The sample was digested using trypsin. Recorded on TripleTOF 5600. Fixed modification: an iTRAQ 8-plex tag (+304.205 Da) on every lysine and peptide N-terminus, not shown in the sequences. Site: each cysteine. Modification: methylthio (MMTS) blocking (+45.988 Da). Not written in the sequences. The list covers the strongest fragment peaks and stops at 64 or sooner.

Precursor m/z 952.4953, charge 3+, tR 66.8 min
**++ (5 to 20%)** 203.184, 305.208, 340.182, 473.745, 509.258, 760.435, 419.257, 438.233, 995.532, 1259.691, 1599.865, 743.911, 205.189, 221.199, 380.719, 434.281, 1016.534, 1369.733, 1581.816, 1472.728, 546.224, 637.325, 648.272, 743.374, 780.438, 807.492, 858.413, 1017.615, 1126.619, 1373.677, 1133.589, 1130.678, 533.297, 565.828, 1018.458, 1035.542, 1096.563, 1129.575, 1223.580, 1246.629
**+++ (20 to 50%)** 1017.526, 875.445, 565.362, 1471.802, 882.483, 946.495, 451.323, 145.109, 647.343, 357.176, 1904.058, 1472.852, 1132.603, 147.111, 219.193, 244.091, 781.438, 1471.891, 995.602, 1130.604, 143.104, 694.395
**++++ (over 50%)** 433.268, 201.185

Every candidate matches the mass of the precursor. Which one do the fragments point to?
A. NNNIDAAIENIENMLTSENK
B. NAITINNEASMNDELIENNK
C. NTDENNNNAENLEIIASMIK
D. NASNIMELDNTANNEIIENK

A, which is NNNIDAAIENIENMLTSENK.

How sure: 0.99
Peak identities: 357.176 (internal-IEN), 419.257 (b1), 451.323 (y1), 533.297 (b2), 565.362 (y2), 647.343 (b3), 694.395 (y3), 760.435 (b4), 781.438 (y4), 858.413 (b5-NH3), 875.445 (b5), 882.483 (y5), 946.495 (b6), 1017.526 (b7), 1096.563 (y17-NH3 2+), 1126.619 (y7), 1130.604 (b8), 1373.677 (b10)